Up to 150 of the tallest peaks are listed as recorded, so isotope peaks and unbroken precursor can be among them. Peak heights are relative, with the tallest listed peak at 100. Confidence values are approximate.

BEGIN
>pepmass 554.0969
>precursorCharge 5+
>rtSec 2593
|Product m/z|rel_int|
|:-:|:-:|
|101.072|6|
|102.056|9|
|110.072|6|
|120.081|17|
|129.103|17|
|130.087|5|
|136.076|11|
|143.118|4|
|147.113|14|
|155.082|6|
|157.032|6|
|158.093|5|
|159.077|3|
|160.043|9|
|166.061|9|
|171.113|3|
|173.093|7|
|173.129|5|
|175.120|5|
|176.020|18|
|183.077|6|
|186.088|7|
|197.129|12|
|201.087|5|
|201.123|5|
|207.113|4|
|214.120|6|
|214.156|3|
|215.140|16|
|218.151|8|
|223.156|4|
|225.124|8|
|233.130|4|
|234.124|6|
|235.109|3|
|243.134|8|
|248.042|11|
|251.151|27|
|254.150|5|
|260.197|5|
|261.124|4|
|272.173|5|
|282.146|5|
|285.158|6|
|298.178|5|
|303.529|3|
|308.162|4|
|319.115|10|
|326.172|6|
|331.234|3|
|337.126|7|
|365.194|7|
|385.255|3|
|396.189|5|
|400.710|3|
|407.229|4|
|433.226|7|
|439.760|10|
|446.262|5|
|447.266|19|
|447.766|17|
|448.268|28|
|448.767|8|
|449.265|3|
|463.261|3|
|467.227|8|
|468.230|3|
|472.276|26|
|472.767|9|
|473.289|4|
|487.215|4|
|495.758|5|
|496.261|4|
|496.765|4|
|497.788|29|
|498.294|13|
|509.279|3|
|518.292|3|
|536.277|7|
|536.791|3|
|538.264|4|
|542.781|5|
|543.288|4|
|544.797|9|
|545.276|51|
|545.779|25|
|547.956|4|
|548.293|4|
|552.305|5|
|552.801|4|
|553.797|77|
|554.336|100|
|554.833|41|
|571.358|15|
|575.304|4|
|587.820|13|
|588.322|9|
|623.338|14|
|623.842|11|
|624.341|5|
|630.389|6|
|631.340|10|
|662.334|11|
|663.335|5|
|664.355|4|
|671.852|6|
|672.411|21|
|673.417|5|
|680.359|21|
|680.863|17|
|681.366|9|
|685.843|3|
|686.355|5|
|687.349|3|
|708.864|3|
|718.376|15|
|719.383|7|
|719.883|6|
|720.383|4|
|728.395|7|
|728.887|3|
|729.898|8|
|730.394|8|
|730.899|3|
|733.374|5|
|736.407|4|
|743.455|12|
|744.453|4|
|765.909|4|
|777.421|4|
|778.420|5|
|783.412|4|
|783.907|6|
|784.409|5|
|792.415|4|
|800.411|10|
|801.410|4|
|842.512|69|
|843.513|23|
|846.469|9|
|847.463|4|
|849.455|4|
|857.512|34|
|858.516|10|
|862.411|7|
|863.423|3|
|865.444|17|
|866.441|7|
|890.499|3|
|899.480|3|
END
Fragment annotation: none
Leading candidate: none found
Precursor neutral mass: 2765.448 Da

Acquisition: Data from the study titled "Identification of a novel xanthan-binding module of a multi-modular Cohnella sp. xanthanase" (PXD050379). The sample was obtained from Cohnella sp. Sample details: strain: 56 VKM B-36720; genome: JAZDQE000000000; material: culture supernatant (secretome); extract: in-gel tryptic digest. Enzymatic digestion was performed using trypsin. The instrument was Q Exactive HF, and the fragmentation method was HCD.